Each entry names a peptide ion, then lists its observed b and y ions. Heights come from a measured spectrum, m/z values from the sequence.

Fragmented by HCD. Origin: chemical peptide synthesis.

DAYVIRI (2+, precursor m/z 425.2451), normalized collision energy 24
132.102 1 y1+
187.071 29 b2+
250.681 1 y4++
288.203 12 y2+
332.213 32 y5++
350.135 25 b3+
401.287 80 y3+
449.203 4 b4+
500.355 100 y4+
663.419 87 y5+
718.388 2 b6+

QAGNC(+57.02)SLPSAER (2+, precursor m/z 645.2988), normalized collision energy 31
175.119 8 y1+
200.103 9 b2+
257.124 2 b3+
304.162 3 y2+
371.167 7 b4+
375.199 3 y3+
462.231 6 y4+
559.283 100 y5+
672.367 17 y6+
731.314 1 b7+
759.400 27 y7+
828.367 2 b8+
919.430 17 y8+
1033.473 5 y9+
1090.495 26 y10+
1161.532 4 y11+

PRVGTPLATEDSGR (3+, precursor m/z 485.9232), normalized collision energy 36
175.119 13 y1+
232.140 6 y2+
254.161 10 b2+
256.153 6 b5++
304.679 86 b6++
319.172 81 y3+
332.648 3 y6++
361.221 5 b7++
396.740 2 b8++
410.251 6 b4+
434.199 62 y4+
511.299 100 b5+
563.242 43 y5+
608.352 2 b6+
664.290 69 y6+
721.436 41 b7+
735.327 67 y7+
792.473 17 b8+
848.411 8 y8+

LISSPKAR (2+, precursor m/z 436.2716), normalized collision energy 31
175.119 5 y1+
227.175 12 b2+
236.156 5 y4++
279.672 4 y5++
323.188 8 y6++
379.730 8 y7++
471.304 12 y4+
558.336 10 y5+
645.368 100 y6+
758.452 8 y7+

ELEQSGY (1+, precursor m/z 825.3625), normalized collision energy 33
182.081 72 y1+
239.103 66 y2+
243.134 100 b2+
326.135 34 y3+
372.177 49 b3+
454.193 27 y4+
587.267 14 b5+

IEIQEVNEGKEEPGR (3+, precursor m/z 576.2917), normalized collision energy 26
243.134 47 b2+
329.193 8 y3+
356.218 4 b3+
386.701 2 y7++
458.236 3 y4+
508.244 6 y9++
557.778 10 y10++
587.278 4 y5+
622.299 26 y11++
686.329 40 y12++
742.871 100 y13++
772.395 3 y7+
807.392 33 y14++
901.437 1 y8+
1015.480 3 y9+
1114.549 2 y10+
1243.591 2 y11+